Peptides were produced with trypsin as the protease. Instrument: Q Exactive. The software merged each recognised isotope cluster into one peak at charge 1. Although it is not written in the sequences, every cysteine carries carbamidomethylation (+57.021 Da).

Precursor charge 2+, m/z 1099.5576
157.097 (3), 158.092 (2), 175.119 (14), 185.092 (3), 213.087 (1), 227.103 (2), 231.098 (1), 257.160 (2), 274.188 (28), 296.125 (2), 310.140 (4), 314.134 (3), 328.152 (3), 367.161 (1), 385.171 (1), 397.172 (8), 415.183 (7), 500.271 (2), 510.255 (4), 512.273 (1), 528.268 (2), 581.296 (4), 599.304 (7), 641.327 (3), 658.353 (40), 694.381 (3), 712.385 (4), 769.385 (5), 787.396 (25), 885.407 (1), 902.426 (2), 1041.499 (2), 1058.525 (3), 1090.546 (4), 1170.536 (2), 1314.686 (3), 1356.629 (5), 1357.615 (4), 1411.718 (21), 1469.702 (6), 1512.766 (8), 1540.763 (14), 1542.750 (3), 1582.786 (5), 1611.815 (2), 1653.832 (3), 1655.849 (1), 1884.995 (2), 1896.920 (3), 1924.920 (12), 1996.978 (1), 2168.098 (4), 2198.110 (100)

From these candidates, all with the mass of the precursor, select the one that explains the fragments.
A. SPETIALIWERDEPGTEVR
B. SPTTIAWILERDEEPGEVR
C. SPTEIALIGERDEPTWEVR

Option A, SPETIALIWERDEPGTEVR.

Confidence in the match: 99%
Ion assignments: [(157.097, "a2"), (158.092, "y1-NH3"), (175.119, "y1"), (185.092, "b2"), (213.087, "internal-ET-H2O"), (227.103, "internal-PE"), (231.098, "internal-ET"), (257.160, "y2-NH3"), (274.188, "y2"), (296.125, "b3-H2O"), (310.140, "internal-PET-H2O"), (314.134, "b3"), (328.152, "internal-PET"), (385.171, "internal-EPGT"), (397.172, "b4-H2O"), (415.183, "b4"), (500.271, "a5"), (510.255, "b5-H2O"), (512.273, "internal-PETIA"), (528.268, "b5"), (581.296, "b6-H2O"), (599.304, "b6"), (641.327, "y6-NH3"), (658.353, "y6"), (694.381, "b7-H2O"), (712.385, "b7"), (769.385, "y7-H2O"), (787.396, "y7"), (902.426, "y8"), (1041.499, "y9-NH3"), (1058.525, "y9"), (1090.546, "p-H2O++"), (1170.536, "y10-NH3"), (1356.629, "y11-NH3"), (1411.718, "b12"), (1469.702, "y12-NH3"), (1512.766, "a13"), (1540.763, "b13"), (1582.786, "y13-NH3"), (1653.832, "y14-NH3"), (1884.995, "y16"), (1924.920, "b17"), (2198.110, "p")]